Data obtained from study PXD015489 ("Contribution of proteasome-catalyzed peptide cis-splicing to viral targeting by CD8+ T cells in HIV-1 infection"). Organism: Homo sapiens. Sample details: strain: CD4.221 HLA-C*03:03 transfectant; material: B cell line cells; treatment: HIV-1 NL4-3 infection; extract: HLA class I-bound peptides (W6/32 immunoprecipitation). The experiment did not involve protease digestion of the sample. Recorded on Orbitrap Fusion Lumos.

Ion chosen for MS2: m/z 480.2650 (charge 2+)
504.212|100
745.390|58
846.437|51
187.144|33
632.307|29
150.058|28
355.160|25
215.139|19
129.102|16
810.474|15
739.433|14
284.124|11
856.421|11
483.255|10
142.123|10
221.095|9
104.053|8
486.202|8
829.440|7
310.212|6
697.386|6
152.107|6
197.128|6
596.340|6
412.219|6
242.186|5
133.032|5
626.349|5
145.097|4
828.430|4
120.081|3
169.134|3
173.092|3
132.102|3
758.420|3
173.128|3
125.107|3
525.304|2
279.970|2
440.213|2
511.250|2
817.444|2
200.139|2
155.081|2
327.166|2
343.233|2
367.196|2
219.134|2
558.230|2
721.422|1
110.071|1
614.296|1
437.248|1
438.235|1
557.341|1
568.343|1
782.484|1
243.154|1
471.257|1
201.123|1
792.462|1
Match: LTLKPGEAM
Conf.: very high
Competing matches: none found
Modifications: none
Chemical formula: C42H74N10O13S
Monoisotopic mass: 958.5158 Da
Precursor mass error: -0.3 ppm
Backbone bonds with an ion: 6 of 8
Organism: Homo sapiens
Measured neutral mass: 958.515 Da
Matched peaks:
- immonium M, 104.053
- y(1), 150.058
- internal PG, 155.081
- a(2), 187.144
- b(2)-18, 197.128
- b(2), 215.139
- y(2), 221.095
- internal LK, 242.186
- internal PGE, 284.124
- b(3)-18, 310.212
- internal TLK, 343.233
- internal PGEA, 355.160
- internal KPGE, 412.219
- parent-18(2+), 471.257
- y(5)-18, 486.202
- y(5), 504.212
- y(6)-18, 614.296
- y(6), 632.307
- b(7)-18, 721.422
- b(7), 739.433
- y(7), 745.390
- b(8)-18, 792.462
- b(8), 810.474
- y(8)-18, 828.430
- y(8), 846.437